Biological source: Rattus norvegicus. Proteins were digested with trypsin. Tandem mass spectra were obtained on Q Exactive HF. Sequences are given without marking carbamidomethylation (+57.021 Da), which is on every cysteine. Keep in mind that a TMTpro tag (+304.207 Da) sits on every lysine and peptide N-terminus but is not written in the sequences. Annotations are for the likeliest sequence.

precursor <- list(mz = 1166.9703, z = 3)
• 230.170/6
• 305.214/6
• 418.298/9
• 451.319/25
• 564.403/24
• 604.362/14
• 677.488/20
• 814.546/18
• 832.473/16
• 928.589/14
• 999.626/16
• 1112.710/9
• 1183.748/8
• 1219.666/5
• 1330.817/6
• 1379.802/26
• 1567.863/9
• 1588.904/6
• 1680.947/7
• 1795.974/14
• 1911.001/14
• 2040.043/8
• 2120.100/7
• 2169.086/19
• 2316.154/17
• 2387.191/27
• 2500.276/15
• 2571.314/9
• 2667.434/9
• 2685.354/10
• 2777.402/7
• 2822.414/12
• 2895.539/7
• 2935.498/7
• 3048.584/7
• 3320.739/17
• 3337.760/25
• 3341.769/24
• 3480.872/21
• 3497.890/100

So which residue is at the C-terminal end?
Lysine, K.

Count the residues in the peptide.
Its length is 23 residues.

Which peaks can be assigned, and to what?
y1 = 451.319; y2 = 564.403; y3 = 677.488; y4 = 814.546; y5 = 928.589; y6 = 999.626; y7 = 1112.710; y8 = 1183.748; y9 = 1330.817; y11 = 1588.904; y16 = 2120.100; y18 = 2667.434; y20 = 2895.539; b1 = 418.298; b3 = 604.362; b5 = 832.473; b7 = 1379.802; b9 = 1567.863; b10 = 1680.947; b11 = 1795.974; b12 = 1911.001; b13 = 2040.043; b14 = 2169.086; b15 = 2316.154; b16 = 2387.191; b17 = 2500.276; b18 = 2571.314; b19 = 2685.354; b20 = 2822.414; b21 = 2935.498; b22 = 3048.584; tag ion = 305.214

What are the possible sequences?
LADIDKDGMLDDEEFALANHLIK, probability 0.99

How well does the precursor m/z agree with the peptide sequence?
Theory gives m/z 1166.9705; the error is then -0.2 ppm.